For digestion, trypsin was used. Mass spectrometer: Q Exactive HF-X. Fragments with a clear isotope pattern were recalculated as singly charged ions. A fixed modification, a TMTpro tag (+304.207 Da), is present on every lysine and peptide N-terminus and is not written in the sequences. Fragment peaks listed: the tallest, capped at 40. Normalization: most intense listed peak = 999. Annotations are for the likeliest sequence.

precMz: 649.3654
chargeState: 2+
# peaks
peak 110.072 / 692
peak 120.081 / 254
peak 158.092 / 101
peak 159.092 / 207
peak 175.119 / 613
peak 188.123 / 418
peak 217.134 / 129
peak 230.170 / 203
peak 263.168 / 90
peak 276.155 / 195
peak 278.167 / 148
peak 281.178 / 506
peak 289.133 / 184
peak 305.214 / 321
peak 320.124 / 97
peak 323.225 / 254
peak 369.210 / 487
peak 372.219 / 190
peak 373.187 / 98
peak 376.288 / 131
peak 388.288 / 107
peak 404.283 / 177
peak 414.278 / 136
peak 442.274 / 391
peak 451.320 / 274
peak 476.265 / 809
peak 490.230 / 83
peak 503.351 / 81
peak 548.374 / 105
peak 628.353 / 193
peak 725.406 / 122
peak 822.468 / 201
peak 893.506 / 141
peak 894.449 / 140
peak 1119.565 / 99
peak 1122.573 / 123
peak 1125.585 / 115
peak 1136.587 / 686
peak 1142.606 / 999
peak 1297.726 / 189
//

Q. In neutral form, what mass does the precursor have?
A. Multiplying (m/z − 1.00728) by 2 gives a neutral mass of 1296.716 Da.

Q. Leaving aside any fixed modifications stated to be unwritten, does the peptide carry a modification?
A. None.

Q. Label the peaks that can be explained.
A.
120.081 → F immonium
158.092 → y1-NH3
175.119 → y1
289.133 → y2-NH3
305.214 → whole tag
320.124 → int. GFD
376.288 → a1
404.283 → b1
476.265 → y4
503.351 → b2
822.468 → b5
893.506 → b6
894.449 → y8
1297.726 → parent

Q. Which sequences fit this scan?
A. VVGFDAVMR 99%

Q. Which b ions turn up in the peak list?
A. b1, b2, b5 and b6.

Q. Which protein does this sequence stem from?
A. Protein transport protein Sec24C (SEC24C, P53992), residues 746 to 754.

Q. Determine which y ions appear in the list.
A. y1, y4 and y8.